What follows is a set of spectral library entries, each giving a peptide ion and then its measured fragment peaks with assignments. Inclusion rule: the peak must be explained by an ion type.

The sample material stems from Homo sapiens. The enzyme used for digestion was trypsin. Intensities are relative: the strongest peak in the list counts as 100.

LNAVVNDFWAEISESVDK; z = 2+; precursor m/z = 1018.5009
228.133 [15] "b2", 262.139 [9] "y2"
299.171 [69] "b3", 370.243 [44] "a4"
384.223 [11] "int NAVV", 398.238 [100] "b4"
448.237 [11] "y4", 480.284 [11] "b5-NH3"
497.303 [36] "b5", 611.343 [11] "b6"
664.312 [86] "y6", 726.374 [25] "b7"
777.402 [11] "y7", 906.450 [8] "y8"
977.479 [42] "y9", 1009.981 [9] "precursor-NH3 2+"
1059.529 [10] "b9", 1163.543 [11] "y10"
1310.629 [28] "y11", 1425.652 [15] "y12"
1539.685 [28] "y13", 1540.693 [41] "y13 13C"
1638.783 [14] "y14"
Match confidence: 0.99

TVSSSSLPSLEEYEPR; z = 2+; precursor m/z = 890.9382
272.170 [5] "y2", 288.155 [5] "b3"
349.135 [3] "int SSSS", 357.175 [9] "b4-H2O"
401.212 [6] "y3", 444.210 [7] "b5-H2O"
531.240 [6] "b6-H2O", 549.251 [4] "b6"
564.273 [10] "y4", 608.305 [11] "y10-NH3 2+"
634.336 [13] "a7", 644.320 [46] "b7-H2O"
662.329 [10] "b7", 693.323 [4] "y5"
822.372 [14] "y6", 1119.524 [100] "y9"
1232.609 [6] "y10", 1319.651 [6] "y11"
1406.682 [6] "y12"
Match confidence: 0.90